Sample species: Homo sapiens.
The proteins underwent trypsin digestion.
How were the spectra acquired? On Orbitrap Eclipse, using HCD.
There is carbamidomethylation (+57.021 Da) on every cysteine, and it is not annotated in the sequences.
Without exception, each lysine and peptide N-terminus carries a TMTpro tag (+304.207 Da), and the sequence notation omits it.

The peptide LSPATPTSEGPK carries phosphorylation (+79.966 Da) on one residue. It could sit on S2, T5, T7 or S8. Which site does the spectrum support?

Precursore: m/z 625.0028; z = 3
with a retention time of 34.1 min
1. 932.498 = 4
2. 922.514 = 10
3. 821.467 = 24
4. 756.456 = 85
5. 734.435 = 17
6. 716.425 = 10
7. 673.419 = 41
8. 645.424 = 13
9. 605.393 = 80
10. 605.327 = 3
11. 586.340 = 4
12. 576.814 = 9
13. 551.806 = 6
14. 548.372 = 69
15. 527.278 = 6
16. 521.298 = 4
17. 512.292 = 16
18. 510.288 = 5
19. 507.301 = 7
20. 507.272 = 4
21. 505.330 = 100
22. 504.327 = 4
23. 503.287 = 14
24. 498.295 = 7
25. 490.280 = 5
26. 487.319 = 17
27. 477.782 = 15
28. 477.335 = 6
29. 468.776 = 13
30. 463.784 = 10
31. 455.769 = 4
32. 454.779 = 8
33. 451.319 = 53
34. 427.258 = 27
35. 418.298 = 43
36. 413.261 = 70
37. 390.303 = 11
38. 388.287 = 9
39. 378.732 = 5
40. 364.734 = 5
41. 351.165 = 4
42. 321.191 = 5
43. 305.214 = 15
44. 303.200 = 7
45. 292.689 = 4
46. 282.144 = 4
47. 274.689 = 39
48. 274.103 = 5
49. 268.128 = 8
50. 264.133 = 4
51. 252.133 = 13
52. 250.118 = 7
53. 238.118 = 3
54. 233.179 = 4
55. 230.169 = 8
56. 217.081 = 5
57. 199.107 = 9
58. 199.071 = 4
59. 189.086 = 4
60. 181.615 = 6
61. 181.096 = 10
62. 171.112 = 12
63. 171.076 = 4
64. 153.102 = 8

LSPAT[Phospho]PTSEGPK, with T5 as the site. Checked against y7²⁺ at 510.288 and y6 at 922.514: T5 fits, no fit for T7. When tested against b2 at 505.330 and b4 at 673.419, the placement at T5 holds and the placement at S2 does not. y7²⁺ at 510.288, y5 at 821.467 and y6 at 922.514 can be explained by T5 but not by S8.

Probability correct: 99%
Fragment ions:
ion	m/z
b2	505.330
b5-H3PO4	756.456
y3	605.393
y2	548.372
y1	451.319
b1	418.298
b4	673.419
y2²⁺	274.689
y5	821.467
y4	734.435
b2-H2O	487.319
tag ion	305.214
a4	645.424
PT-CO internal	171.112
a1	390.303
y4-H2O	716.425
y6	922.514
PT-H2O internal	181.096
PT internal	199.107
y3²⁺	303.200
y8-H3PO4²⁺	551.806
a2	477.335
SEG internal	274.103
SE internal	217.081
y7²⁺	510.288
TS internal	189.086
SE-H2O internal	199.071
TS-H2O internal	171.076